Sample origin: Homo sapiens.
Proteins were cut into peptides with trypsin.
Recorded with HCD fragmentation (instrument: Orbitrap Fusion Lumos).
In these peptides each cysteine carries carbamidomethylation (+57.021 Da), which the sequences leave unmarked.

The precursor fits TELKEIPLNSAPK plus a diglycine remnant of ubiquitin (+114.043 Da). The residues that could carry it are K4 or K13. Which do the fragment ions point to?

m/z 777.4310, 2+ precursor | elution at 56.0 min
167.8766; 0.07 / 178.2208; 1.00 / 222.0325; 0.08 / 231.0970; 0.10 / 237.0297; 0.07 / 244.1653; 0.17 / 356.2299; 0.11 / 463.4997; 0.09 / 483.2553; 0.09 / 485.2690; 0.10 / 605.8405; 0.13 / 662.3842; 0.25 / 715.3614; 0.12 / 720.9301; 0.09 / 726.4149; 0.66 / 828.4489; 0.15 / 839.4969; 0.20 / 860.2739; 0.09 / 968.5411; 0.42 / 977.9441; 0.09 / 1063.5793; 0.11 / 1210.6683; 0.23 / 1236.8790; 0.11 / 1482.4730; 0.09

With the modification at K4, the peptide reads TELK(gg)EIPLNSAPK. K4 fits y7+ at 726.4149, y8+ at 839.4969 and y9+ at 968.5411; the alternative, K13, fails to.

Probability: 0.99
Ions assigned: [(244.1653, "y2+"), (726.4149, "y7+"), (839.4969, "y8+"), (968.5411, "y9+"), (1210.6683, "y10+"), (605.8405, "y10++"), (662.3842, "y11++"), (231.0970, "b2+"), (715.3614, "b5+"), (828.4489, "b6+"), (356.2299, "internal LK(gg)"), (483.2553, "internal PLNSA"), (485.2690, "internal ELK(gg)")]